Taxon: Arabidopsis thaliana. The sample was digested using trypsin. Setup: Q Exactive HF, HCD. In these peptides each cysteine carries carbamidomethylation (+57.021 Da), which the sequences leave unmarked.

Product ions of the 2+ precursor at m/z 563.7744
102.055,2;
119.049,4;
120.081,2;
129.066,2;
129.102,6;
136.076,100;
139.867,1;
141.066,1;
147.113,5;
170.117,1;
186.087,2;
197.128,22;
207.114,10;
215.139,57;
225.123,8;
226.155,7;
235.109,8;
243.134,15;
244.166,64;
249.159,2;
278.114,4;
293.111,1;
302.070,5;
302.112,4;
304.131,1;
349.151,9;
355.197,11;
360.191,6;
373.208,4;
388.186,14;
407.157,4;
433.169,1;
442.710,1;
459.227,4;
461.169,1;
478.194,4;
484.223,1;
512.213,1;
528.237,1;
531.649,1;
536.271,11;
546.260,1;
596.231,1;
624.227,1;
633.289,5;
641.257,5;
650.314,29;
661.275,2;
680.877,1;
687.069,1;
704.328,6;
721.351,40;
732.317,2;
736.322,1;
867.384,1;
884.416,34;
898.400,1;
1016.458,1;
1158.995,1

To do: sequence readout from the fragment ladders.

Neutral mass 1125.534 Da (precursor m/z 563.7744, 2+).

y ladder as read from the C-terminus, with water plus a proton (19.018) as the base:
y1 147.113: +128.095 = K
y2 244.166: +97.053 = P
y3 373.208: +129.042 = E
y4 536.271: +163.063 = Y
y5 650.314: +114.043 = N
y6 721.351: +71.037 = A
y7 884.416: +163.065 = Y
Step from the last y ion to MH+: 242.13 = a gap that could be E + L/I, or K + N

Sequence with mass gaps: <gap 242.13>YANYEPK.

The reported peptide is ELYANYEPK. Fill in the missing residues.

242.13 = EL (calculated 242.127)
The peptide's calculated mass is 1125.534 Da.

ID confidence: confident, 99%
Assigned peaks: 102.055 a(1) | 129.102 y(1)-H2O | 136.076 imm Y | 147.113 y(1) | 186.087 int AN | 207.114 int YA-CO | 215.139 a(2) | 225.123 b(2)-H2O | 226.155 y(2)-H2O | 235.109 int YA | 243.134 b(2) | 244.166 y(2) | 278.114 int NY | 293.111 int YE | 349.151 int YAN | 355.197 y(3)-H2O | 373.208 y(3) | 388.186 b(3)-H2O | 407.157 int NYE | 442.710 y(7)++ | 459.227 b(4)-H2O | 478.194 int ANYE | 512.213 int YANY | 536.271 y(4) | 633.289 y(5)-NH3 | 650.314 y(5) | 704.328 y(6)-NH3 | 721.351 y(6) | 867.384 y(7)-NH3 | 884.416 y(7)